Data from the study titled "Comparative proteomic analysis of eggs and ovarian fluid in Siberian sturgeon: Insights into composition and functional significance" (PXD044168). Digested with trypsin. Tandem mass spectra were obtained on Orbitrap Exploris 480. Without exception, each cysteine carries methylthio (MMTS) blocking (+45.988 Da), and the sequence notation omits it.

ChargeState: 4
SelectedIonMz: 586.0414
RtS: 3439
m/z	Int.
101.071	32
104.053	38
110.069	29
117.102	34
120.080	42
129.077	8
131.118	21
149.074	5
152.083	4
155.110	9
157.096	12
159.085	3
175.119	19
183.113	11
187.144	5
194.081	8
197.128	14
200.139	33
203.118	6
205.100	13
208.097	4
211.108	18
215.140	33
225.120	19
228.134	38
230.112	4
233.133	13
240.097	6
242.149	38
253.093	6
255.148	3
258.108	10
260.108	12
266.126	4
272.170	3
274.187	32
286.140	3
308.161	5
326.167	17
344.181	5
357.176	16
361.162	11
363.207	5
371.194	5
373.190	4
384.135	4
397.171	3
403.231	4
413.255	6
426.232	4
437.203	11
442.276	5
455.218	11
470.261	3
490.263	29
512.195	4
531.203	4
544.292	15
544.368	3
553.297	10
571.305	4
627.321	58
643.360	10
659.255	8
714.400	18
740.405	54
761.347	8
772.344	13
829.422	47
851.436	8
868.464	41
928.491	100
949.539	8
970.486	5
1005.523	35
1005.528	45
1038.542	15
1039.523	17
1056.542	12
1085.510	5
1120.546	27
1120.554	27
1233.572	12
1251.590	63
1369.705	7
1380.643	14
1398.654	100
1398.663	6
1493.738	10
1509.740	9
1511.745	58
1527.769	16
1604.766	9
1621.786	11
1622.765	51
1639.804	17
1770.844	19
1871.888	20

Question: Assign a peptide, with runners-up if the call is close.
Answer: VQELTMQLFMDHQLHSEVR - 0.99

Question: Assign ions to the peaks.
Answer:
y11 1398.654
y10 1251.590
y5 627.321
y12 1511.745
y6 740.405
y13-NH3 1622.765
Imm-F 120.080
y7 868.464
b2 228.134
int(QL) 242.149
Imm-M 104.053
y8 1005.523
int(LT) 215.140
a2 200.139
y2 274.187
Imm-Q 101.071
y4 490.263
y9 1120.546
y15 1871.888
y1 175.119
y14 1770.844
b2-NH3 211.108
y13 1639.804
b3 357.176
int(LT-H2O) 197.128
y11-H2O 1380.643
y10-H2O 1233.572
int(MQ) 260.108
y13-H2O 1621.786
int(QE) 258.108
y12-H2O 1493.738
b5-H2O 553.297
y7-NH3 851.436
int(DH) 253.093
int(QE-H2O) 240.097
int(QEL) 371.194
int(ELT) 344.181
int(LT-CO) 187.144
b5 571.305
y3 403.231
int(QE-CO) 230.112
int(MQL) 373.190
int(MDHQ) 512.195
int(MDH) 384.135
int(FMDH) 531.203
int(HQ) 266.126
b4 470.261

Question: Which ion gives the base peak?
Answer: The ion at m/z 1398.654 is y11, corresponding to the last 11 residues (FMDHQLHSEVR), charge 1+.

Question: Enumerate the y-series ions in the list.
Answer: y1, y2, y3, y4, y5, y6, y7, y8, y9, y10, y11, y12, y13, y14 and y15.

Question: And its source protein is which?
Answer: Vitellogenin (W6I1T1, Acipenser ruthenus), residues 315 to 333; number of other genes with the same peptide: 2.

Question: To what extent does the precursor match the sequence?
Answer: Theoretical m/z 586.0411; mass error +0.4 ppm.